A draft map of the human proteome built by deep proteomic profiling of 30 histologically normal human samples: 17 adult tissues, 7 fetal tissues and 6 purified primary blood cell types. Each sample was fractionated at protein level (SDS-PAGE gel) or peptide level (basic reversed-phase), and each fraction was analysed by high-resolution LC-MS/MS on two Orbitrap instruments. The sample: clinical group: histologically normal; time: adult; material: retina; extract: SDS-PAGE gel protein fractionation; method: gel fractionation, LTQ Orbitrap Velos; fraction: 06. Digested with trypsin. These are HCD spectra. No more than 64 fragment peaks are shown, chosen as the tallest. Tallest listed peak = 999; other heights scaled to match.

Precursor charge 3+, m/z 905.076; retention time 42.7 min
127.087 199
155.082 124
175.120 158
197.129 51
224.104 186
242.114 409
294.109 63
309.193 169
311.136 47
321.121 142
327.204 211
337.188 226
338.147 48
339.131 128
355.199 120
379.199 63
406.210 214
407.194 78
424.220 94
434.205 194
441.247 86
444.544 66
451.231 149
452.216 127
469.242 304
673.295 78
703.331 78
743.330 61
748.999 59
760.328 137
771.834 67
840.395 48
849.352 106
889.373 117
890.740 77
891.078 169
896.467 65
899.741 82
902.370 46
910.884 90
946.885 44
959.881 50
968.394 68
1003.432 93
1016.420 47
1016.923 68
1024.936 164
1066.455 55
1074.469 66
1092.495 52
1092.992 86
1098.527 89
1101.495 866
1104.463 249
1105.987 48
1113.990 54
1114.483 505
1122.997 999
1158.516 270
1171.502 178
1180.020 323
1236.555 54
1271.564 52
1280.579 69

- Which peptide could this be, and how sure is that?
  GPSLNPVLDYDHGSRSQ(+0.98)ESGYYDR
ID confidence: 0.98

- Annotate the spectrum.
  127.087 a2 | 155.082 b2 | 175.120 y1 | 197.129 int PV | 224.104 b3-H2O | 242.114 b3 | 327.204 a4 | 337.188 b4-H2O | 355.199 b4 | 441.247 a5 | 451.231 b5-H2O | 452.216 b5-NH3 | 469.242 b5 | 673.295 y5 | 703.331 int PVLDYD | 760.328 y6 | 771.834 y13++ | 889.373 y7 | 902.370 y15-NH3++ | 910.884 y15++ | 959.881 y16-NH3++ | 968.394 y16++ | 1016.420 y17-NH3++ | 1016.923 y17-NH3++ 13C | 1024.936 y17++ | 1074.469 y18++ | 1113.990 y19-H2O++ | 1114.483 y19-NH3++ | 1122.997 y19++ | 1171.502 y20-NH3++ | 1180.020 y20++ | 1236.555 y21++ | 1271.564 y22-NH3++

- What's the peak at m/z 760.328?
  The m/z 760.328 peak is y6, meaning the last 6 residues (SGYYDR), charge 1+.

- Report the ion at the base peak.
  mz=1122.997; ion=y19++; description=the last 19 residues (PVLDYDHGSRSQESGYYDR), charge 2+

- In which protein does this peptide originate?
  Matrin-3 (MATR3, P43243), residues 193 to 216.